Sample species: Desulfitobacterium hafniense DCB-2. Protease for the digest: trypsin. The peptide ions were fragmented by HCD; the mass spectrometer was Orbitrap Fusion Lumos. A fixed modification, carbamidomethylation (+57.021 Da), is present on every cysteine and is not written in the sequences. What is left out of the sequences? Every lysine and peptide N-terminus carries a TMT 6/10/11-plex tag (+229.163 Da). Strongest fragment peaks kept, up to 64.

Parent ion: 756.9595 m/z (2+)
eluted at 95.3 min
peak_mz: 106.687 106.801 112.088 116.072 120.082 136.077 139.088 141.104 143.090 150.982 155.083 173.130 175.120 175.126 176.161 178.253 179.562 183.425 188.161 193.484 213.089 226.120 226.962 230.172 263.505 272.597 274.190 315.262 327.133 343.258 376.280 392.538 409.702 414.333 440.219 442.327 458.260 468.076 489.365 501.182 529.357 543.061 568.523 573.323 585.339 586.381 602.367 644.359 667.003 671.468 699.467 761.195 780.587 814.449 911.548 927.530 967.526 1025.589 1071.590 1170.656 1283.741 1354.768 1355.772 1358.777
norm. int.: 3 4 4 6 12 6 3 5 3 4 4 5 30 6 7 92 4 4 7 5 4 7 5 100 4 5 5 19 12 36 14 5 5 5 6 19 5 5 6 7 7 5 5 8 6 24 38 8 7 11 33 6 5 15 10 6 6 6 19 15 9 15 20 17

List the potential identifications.
LVSGLPDNLTVR (confidence 99%)

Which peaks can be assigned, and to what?
  112.088 imm(R-NH3)
  175.120 y1
  230.172 cleaved tag
  274.190 y2
  315.262 a1
  327.133 int PDN
  343.258 b1
  414.333 a2
  440.219 int LPDN
  442.327 b2
  529.357 b3
  585.339 y5-NH3
  586.381 b4
  602.367 y5
  671.468 a5
  699.467 b5
  814.449 y7
  911.548 b7
  927.530 y8
  967.526 y9-NH3
  1025.589 b8
  1071.590 y10
  1170.656 y11

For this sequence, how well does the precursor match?
The calculated m/z comes out at 756.9510, for an error of +11.2 ppm.

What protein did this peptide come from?
Pyruvate phosphate dikinase PEP/pyruvate-binding (Dhaf_1622, B8FPE4), residues 532 to 543.

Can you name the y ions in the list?
y1, y2, y5, y7, y8, y10 and y11.